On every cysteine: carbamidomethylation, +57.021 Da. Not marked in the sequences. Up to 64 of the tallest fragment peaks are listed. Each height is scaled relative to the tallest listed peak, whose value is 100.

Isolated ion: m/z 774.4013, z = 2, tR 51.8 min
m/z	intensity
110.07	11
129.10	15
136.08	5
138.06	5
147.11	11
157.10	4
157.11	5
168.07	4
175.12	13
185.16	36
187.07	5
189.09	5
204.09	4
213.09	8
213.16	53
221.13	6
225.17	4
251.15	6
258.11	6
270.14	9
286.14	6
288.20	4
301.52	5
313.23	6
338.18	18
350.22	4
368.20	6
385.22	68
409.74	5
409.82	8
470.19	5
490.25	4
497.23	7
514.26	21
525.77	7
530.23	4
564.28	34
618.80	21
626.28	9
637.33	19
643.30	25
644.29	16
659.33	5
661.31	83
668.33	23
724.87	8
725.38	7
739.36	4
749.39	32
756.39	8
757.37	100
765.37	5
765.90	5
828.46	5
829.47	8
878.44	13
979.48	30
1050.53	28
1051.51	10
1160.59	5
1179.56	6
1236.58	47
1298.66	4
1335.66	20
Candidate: VLVGEATEGKPEYR (90%)
PTMs: none; Molecular formula: C68H110N18O23; Theoretical neutral mass: 1546.7991 Da; Share of listed intensity explained: 46%; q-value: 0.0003; Residues whose order the peaks leave open: G9-K10, P11-E12
Annotated peaks: int. VG-CO at 129.10, Imm-Y at 136.08, int. VG at 157.10, y(1)-H2O at 157.11, y(1) at 175.12, a(2) at 185.16, int. GE at 187.07, b(2) at 213.16, int. GEA at 258.11, int. VGE at 286.14, y(2) at 338.18, y(8) 2+ at 490.25, y(9) 2+ at 525.77, y(4) at 564.28, y(11) 2+ at 618.80, y(12)-H2O 2+ at 659.33, y(12) 2+ at 668.33, y(13) 2+ at 724.87, y(6) at 749.39, p-NH3 2+ at 765.90, y(7) at 878.44, y(8) at 979.48, y(9) at 1050.53, y(10) at 1179.56, y(11) at 1236.58, y(12) at 1335.66

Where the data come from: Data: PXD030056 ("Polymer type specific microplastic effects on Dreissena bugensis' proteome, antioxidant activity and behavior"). The sample was sourced from Dreissena rostriformis bugensis. The proteins were cleaved with trypsin. Spectrometer: Q Exactive HF-X.